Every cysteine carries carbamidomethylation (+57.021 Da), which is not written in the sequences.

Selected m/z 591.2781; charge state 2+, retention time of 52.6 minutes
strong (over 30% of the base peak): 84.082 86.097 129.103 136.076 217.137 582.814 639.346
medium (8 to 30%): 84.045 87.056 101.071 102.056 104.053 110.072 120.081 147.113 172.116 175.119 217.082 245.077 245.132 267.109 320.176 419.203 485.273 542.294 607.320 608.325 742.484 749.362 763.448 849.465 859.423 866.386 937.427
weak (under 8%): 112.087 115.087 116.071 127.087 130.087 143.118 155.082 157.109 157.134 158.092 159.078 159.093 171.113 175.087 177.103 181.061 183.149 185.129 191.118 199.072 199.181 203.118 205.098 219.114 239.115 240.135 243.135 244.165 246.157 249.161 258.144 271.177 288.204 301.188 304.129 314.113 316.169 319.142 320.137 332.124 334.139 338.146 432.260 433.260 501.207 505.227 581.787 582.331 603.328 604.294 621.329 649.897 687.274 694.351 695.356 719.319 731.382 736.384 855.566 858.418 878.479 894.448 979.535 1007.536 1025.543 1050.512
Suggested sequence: MLADM(+15.99)MGQLR
Match confidence: low
Other candidates: MLADMM(+15.99)GQLR (low)
Source protein: Tetratricopeptide repeat protein 36 (TTC36, A6NLP5)
Protein positions: 174-183
Measured neutral mass: 1180.542 Da
Labelled peaks under the best match:
175.12,y_1
288.20,y_2
866.39,y_7
937.43,y_8
1050.51,y_9
245.13,b_2
316.17,b_3
157.11,y_1-H2O
158.09,y_1-NH3
271.18,y_2-NH3
217.14,a_2
84.05,imm(Q-NH3)
86.10,imm(L/I)
101.07,imm(Q)
104.05,imm(M)
112.09,imm(R-NH3)

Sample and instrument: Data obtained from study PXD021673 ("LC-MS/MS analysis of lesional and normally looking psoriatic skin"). Source organism: Homo sapiens. The sample: material: healthy skin; clinical group: healthy volunteer. enzyme=trypsin. Instrument used: Q Exactive. Fragmentation used: HCD.